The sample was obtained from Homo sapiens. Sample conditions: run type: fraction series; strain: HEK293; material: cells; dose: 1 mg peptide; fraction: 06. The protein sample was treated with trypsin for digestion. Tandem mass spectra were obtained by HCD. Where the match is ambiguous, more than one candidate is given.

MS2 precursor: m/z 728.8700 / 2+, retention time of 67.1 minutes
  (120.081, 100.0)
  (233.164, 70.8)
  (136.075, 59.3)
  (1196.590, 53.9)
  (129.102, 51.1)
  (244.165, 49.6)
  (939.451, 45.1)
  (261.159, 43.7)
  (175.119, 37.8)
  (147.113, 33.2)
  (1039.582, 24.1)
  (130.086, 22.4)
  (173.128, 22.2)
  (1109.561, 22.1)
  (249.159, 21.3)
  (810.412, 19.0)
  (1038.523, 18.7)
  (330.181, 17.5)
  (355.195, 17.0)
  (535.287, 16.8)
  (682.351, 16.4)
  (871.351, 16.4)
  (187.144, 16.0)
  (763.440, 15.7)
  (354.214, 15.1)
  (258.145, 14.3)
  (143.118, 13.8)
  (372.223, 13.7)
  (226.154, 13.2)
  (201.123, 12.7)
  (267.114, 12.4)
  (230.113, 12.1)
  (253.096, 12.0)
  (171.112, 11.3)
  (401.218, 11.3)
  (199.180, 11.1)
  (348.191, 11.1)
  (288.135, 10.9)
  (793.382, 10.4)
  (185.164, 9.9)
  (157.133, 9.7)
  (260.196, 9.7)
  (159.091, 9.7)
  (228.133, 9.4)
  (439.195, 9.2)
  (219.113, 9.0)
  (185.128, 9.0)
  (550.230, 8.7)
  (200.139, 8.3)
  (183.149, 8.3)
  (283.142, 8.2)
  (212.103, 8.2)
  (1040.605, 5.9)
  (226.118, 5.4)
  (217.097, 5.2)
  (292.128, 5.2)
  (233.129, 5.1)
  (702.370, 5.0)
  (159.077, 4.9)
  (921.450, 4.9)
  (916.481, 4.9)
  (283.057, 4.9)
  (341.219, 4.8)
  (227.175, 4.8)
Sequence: IFSAVQ[Deamidated]QFYQPK [0.90]
Theoretical neutral mass: 1455.7398 Da; Mass error: -9.9 ppm; Observed mass: 1455.725 Da; Residues the ladder does not order: I1-F2
Fragment matches:
Imm-F 120.081
y1-18 129.102
y1-17 130.086
Imm-Y 136.075
internal AV-28 143.118
y1 147.113
internal SA 159.077
internal AV 171.112
internal QP 226.118
y2-18 226.154
a2 233.164
y2 244.165
internal SAV 258.145
b2 261.159
internal YQ 292.128
b3-18 330.181
b3 348.191
y3-18 354.214
y3-17 355.195
y3 372.223
b4-18 401.218
internal QFY 439.195
y4 535.287
y5 682.351
y6-17 793.382
y6 810.412
y7 939.451
y8 1038.523
y9 1109.561
y10 1196.590